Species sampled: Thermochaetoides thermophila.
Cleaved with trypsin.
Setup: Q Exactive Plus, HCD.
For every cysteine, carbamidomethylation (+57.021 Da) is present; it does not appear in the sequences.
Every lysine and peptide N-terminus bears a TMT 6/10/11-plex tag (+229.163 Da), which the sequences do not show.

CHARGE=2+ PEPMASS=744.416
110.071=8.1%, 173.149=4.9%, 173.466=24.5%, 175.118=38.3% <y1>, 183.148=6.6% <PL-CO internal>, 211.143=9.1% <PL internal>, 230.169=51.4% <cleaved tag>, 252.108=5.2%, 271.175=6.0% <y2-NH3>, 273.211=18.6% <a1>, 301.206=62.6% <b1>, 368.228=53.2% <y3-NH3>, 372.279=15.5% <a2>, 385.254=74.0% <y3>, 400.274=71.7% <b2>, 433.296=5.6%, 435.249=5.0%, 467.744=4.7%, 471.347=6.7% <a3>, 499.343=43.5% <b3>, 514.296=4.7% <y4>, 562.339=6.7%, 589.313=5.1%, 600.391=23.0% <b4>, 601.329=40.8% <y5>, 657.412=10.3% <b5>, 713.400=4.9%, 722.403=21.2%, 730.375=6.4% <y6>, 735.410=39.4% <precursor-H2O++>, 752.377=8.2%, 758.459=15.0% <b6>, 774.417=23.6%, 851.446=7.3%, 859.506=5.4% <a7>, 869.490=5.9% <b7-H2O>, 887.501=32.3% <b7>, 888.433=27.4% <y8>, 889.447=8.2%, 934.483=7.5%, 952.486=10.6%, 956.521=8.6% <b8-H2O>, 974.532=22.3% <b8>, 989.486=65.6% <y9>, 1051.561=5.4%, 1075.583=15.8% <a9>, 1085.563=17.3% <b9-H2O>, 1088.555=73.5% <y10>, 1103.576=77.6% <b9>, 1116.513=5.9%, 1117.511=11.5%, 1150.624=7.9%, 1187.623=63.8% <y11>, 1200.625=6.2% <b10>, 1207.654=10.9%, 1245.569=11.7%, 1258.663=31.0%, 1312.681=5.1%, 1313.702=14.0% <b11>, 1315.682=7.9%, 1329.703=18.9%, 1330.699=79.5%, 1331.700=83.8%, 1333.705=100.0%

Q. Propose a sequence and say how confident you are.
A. AVVTGTESEPLR
Est. probability: 0.99

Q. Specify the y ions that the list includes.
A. y1, y3, y4, y5, y6, y8, y9, y10 and y11.

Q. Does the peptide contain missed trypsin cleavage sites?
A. The peptide contains none.

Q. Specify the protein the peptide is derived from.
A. Large ribosomal subunit protein bL21m (CTHT_0009050, G0S078, Chaetomium thermophilum), residues 178 to 189.

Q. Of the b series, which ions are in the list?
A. b1, b2, b3, b4, b5, b6, b7, b8, b9, b10 and b11.